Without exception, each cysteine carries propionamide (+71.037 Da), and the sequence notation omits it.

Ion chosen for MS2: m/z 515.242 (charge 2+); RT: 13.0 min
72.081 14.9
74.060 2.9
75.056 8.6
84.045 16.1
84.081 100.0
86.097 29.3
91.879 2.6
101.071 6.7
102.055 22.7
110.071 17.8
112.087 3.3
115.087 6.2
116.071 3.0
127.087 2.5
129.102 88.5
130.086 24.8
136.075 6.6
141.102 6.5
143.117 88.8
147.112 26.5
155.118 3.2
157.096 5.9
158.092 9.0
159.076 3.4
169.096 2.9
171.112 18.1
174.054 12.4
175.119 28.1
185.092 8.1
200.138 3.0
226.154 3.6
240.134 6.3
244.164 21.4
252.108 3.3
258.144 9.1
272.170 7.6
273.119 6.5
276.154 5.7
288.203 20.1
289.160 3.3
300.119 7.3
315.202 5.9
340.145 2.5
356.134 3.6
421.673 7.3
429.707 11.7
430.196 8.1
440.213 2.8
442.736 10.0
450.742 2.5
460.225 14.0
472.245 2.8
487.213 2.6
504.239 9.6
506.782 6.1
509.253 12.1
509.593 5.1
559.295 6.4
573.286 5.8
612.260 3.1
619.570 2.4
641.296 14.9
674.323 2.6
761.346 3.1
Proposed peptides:
- GIW[+31.9898]HNNEK [90%]
Modifications: dioxidation on W3; Elemental formula: C44H64N14O15; Matched intensity: 59%; Cleavages seen: 5 of 7; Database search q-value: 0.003; Taxon: Homo sapiens; Measured neutral mass: 1028.469 Da; Residues whose order the peaks leave open: G1-I2
Peak labels: 84.05 -> imm E-H2O | 84.08 -> imm K-NH3 | 86.10 -> imm L/I | 102.06 -> imm E | 110.07 -> imm H | 129.10 -> y1-H2O | 130.09 -> y1-NH3 | 143.12 -> a2 | 147.11 -> y1 | 171.11 -> b2 | 258.14 -> y2-H2O | 276.15 -> y2 | 421.67 -> y6-NH3 2+ | 487.21 -> y4-NH3 | 504.24 -> y4 | 641.30 -> y5

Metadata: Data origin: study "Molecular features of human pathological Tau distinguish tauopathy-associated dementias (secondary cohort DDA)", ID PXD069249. Organism(s): Homo sapiens. The sample: material: brain tissue, Brodmann area 39; extract: sarkosyl-insoluble fraction; clinical group: corticobasal degeneration. The protease here was trypsin. Fragmentation by HCD; spectra measured on Q Exactive HF.